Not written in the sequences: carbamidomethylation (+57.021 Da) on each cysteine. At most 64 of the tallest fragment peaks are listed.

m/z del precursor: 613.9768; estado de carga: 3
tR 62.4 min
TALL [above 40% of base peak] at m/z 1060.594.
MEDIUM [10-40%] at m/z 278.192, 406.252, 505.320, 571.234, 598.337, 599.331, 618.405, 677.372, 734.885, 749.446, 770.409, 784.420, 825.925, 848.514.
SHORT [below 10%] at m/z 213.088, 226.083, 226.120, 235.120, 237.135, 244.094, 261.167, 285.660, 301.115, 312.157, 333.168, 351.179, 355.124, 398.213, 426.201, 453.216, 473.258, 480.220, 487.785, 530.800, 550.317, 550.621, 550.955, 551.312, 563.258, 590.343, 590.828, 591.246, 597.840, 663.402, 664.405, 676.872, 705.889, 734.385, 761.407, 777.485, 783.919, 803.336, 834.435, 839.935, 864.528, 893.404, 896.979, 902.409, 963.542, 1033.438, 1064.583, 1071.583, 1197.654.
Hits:
  GDQENVHPDVMLVQPR[+6.0201] [99%]
Theoretical neutral mass: 1838.9041 Da | Matched intensity: 57% | Bond coverage: 12 of 15 | Protein: Importin subunit beta-1 (KPNB1, Q14974) | Position in protein: 778-793 | Species: Homo sapiens | Residues the ladder does not order: G1-D2, N5-V6, P15-R16
Assignments: 278.192 (y2) | 406.252 (y3) | 505.320 (y4) | 618.405 (y5) | 749.446 (y6) | 848.514 (y7) | 963.542 (y8) | 1060.594 (y9) | 530.800 (y9^2+) | 1197.654 (y10) | 599.331 (y10^2+) | 705.889 (y12^2+) | 770.409 (y13^2+) | 834.435 (y14^2+) | 301.115 (b3) | 261.167 (y2-NH3) | 761.407 (y13-H2O^2+) | 825.925 (y14-NH3^2+) | 213.088 (internal PD) | 226.120 (internal QP) | 235.120 (internal HP) | 237.135 (internal VH) | 244.094 (internal DQ) | 312.157 (internal PDV) | 351.179 (internal NVH) | 480.220 (internal ENVH)

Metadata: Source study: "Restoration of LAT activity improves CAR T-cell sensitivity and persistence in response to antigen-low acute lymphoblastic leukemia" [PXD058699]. Source organism: Homo sapiens. Sample conditions: strain: Jurkat (CD22BBz CAR clone) co-incubated with NALM6; material: cells; time: 15 min co-incubation; extract: phosphopeptides (TiO2 and Fe-NTA enrichment); fraction: high pH fraction 11. The digest was prepared with trypsin. Fragmentation: HCD; instrument: Q Exactive HF-X.